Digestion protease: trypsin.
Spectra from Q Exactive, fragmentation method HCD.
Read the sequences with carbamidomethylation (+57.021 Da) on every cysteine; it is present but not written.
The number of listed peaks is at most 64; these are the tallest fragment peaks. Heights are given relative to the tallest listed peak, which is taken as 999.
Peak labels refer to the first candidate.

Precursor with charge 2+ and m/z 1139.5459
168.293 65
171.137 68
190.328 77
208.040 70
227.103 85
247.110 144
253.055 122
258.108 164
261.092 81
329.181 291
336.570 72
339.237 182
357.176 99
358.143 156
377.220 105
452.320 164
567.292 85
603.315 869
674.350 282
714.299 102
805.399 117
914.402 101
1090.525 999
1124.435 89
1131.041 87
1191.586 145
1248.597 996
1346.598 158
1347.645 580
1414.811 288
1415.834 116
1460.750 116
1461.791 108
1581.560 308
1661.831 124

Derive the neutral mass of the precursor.
2277.077 Da, from (m/z − 1.00728) × 2.

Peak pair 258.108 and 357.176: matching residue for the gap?
Subtraction gives 99.068, which matches the residue mass of valine (V) (99.068).

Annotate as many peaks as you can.
377.220 -> y(3), 603.315 -> y(5), 674.350 -> y(6), 805.399 -> y(7), 1090.525 -> y(10), 1191.586 -> y(11), 1248.597 -> y(12), 1347.645 -> y(13), 1460.750 -> y(14), 1661.831 -> y(16), 258.108 -> b(3), 357.176 -> b(4), 914.402 -> b(9)-NH3, 329.181 -> a(4), 1131.041 -> p-NH3²⁺, 227.103 -> PE internal, 261.092 -> ME internal, 358.143 -> PEM internal

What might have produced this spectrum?
* AEGVMENSLVGTPTSMAPEMVK	99%

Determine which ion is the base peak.
m/z 1090.525, ion y(10), the last 10 residues (PTSMAPEMVK), charge 1+.

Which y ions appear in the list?
y3, y5, y6, y7, y10, y11, y12, y13, y14 and y16.

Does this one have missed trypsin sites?
No missed sites.